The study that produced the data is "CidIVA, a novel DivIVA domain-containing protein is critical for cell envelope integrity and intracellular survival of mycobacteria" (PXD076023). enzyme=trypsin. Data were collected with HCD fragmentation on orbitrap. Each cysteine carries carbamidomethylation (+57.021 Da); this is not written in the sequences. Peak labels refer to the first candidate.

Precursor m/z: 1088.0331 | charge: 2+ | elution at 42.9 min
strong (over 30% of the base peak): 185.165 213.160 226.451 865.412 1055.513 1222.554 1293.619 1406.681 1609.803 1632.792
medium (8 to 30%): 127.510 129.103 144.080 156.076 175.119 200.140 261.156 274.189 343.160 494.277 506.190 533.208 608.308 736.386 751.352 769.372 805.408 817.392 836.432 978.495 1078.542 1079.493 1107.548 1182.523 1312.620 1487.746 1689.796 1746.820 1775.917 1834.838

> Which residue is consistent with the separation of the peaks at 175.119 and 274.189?
The residue mass of valine (V) is 99.068, which matches the gap of 99.070.

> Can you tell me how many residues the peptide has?
Length: 20 residues.

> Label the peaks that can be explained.
y1 175.12; y2 274.19; y4 494.28; y5 608.31; y6 736.39; y7 865.41; y8 978.50; y9 1107.55; y10 1222.55; y11 1293.62; y12 1406.68; y14 1632.79; y15 1689.80; y16 1746.82; b2 213.16; b8 769.37; b8-18 751.35; a2 185.17

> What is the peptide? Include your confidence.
{"IVESGGPELADELEQNGYVR": "confident"}

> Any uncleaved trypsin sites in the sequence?
There are none.

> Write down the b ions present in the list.
b2 and b8.

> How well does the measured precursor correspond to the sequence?
The theoretical m/z is 1088.0318, which gives an error of +1.2 ppm.

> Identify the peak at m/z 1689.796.
m/z: 1689.796 | Ion: y15 | Description: the last 15 residues (GPELADELEQNGYVR), charge 1+